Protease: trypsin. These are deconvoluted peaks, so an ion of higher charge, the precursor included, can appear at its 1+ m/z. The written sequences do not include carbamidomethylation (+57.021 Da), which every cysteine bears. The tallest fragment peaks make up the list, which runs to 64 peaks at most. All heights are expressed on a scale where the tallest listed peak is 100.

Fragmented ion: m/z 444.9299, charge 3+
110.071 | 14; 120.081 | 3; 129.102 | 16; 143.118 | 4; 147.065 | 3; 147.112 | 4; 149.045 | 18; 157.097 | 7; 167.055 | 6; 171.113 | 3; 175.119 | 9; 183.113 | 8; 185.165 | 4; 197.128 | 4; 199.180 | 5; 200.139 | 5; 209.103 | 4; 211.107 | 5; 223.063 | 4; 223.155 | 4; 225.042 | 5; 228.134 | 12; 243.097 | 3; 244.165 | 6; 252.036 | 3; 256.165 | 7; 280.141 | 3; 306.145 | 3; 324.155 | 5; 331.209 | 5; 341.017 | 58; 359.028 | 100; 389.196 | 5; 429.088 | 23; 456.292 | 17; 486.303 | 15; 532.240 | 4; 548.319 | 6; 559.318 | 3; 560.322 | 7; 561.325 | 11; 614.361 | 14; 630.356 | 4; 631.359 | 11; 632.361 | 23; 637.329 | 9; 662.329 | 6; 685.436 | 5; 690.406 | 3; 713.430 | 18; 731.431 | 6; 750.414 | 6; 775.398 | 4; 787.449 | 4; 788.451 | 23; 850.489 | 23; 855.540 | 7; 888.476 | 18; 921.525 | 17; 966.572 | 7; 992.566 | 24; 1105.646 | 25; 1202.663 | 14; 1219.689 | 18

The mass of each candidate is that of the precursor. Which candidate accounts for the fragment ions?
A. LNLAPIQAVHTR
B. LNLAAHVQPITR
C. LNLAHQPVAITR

Answer: B (LNLAAHVQPITR).

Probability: 0.99
Ion assignments:
| m/z | ion |
|---|---|
| 110.071 | imm(H) |
| 175.119 | y1 |
| 200.139 | a2 |
| 211.107 | b2-NH3 |
| 228.134 | b2 |
| 256.165 | internal LAA |
| 280.141 | internal AAH |
| 486.303 | y4 |
| 614.361 | y5 |
| 713.430 | y6 |
| 850.489 | y7 |
| 921.525 | y8 |
| 992.566 | y9 |
| 1105.646 | y10 |
| 1202.663 | y11-NH3 |
| 1219.689 | y11 |